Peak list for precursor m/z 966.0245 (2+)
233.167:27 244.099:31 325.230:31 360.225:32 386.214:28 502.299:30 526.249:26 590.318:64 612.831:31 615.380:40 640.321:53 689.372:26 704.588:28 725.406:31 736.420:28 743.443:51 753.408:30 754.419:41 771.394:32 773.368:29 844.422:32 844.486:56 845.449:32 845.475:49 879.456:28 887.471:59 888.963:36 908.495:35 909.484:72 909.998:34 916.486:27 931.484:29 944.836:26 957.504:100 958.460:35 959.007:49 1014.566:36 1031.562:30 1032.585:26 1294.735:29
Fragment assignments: 360.225 y3; 590.318 y5; 689.372 y6; 1031.562 y9; 909.484 y16^2; 640.321 b6; 753.408 b7; 1014.566 y9-NH3; 957.504 p-NH3^2; 502.299 internal-IFIQ
Shortlist:
1. IPSINDIFIQTVTENKV: 0.90
Modifications: none | Error: -3.5 ppm | Intensity explained: 31% | Bond coverage: 7 of 16 | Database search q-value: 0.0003 | Source protein: ABC transporter ATP-binding protein YxlF (yxlF_3, A0AAC9GIS0) | Location: 293-309 | Measured neutral mass: 1930.034 Da | Residues whose order the peaks leave open: P2-D6, I9-T11, T13-E14, N15-V17

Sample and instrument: The sample was prepared from Flavobacterium sp. F52. The sample: strain: DSM2064 (UW101); material: whole cells; medium: minimal A medium with xyloglucan. Proteins were digested with trypsin. Tandem mass spectra were obtained on Orbitrap Fusion.